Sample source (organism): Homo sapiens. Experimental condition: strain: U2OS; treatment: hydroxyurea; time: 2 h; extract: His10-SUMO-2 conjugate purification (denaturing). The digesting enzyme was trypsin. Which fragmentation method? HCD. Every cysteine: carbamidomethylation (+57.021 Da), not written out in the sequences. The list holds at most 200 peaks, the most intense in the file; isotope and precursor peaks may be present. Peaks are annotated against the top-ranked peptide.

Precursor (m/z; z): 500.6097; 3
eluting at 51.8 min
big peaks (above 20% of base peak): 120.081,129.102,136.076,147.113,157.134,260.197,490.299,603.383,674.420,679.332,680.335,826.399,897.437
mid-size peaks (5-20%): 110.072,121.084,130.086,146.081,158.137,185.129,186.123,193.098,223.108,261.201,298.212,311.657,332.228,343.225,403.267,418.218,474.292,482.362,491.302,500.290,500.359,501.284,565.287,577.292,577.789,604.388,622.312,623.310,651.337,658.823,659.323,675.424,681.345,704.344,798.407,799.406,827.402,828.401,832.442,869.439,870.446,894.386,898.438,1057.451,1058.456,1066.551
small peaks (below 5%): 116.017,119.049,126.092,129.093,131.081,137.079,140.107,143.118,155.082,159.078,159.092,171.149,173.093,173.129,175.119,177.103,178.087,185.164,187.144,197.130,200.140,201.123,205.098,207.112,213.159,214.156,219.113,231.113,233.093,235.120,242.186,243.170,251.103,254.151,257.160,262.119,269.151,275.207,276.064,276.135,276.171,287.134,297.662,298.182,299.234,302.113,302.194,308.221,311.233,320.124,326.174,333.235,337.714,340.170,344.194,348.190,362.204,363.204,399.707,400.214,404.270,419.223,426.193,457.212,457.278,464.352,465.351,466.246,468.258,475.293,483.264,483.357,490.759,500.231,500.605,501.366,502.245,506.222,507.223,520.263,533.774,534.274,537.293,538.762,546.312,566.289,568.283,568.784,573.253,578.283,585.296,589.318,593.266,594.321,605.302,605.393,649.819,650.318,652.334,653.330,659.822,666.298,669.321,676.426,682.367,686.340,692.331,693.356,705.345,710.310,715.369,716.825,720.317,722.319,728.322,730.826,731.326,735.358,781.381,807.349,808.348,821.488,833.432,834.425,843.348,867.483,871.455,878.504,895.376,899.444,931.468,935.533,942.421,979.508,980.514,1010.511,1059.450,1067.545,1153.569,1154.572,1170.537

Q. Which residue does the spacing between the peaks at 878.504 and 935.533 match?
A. The gap equals 57.029 and corresponds to glycine (G), which has a residue mass of 57.021.

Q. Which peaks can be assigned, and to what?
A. 147.11 (y1 +K), 275.21 (y2 +K), 332.23 (y3 +G), 403.27 (y4 +A), 490.30 (y5 +S), 603.38 (y6 +I), 302.19 (y6^2), 674.42 (y7 +A), 337.71 (y7^2), 821.49 (y8 +F), 878.50 (y9 +G), 935.53 (y10 +G), 418.22 (b4), 565.29 (b5 +F), 622.31 (b6 +G), 311.66 (b6^2), 679.33 (b7 +G), 340.17 (b7^2), 826.40 (b8 +F), 897.44 (b9 +A), 1010.51 (b10 +I), 129.10 (y1-18), 130.09 (y1-17), 400.21 (b4-18), 537.29 (a5), 651.34 (a7), 798.41 (a8), 869.44 (a9), 500.61 (precursor^3), 131.08 (internal SA-28), 157.13 (internal AI-28), 159.08 (internal SA), 173.13 (internal IS-28), 177.10 (internal GF-28), 185.13 (internal AI), 186.12 (internal GK), 201.12 (internal IS), 205.10 (internal GF), 219.11 (internal FA), 257.16 (internal AGK), 262.12 (internal GFG), 276.14 (internal GFA), 344.19 (internal SAGK), 120.08 (Imm-F), 121.08 (Imm-F isotope), 158.14 (internal AI-28 isotope), 333.24 (y3 isotope), 404.27 (y4 isotope), 419.22 (b4 isotope), 491.30 (y5 isotope), 566.29 (b5 isotope), 604.39 (y6 isotope), 605.39 (y6 2nd isotope), 623.31 (b6 isotope), 675.42 (y7 isotope), 676.43 (y7 2nd isotope), 680.34 (b7 isotope), 681.35 (b7 2nd isotope), 799.41 (a8 isotope), 827.40 (b8 isotope), 828.40 (b8 2nd isotope), 870.45 (a9 isotope), 871.46 (a9 2nd isotope), 898.44 (b9 isotope), 899.44 (b9 2nd isotope)

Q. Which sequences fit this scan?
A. RGFGFGGFAISAGKK - 0.99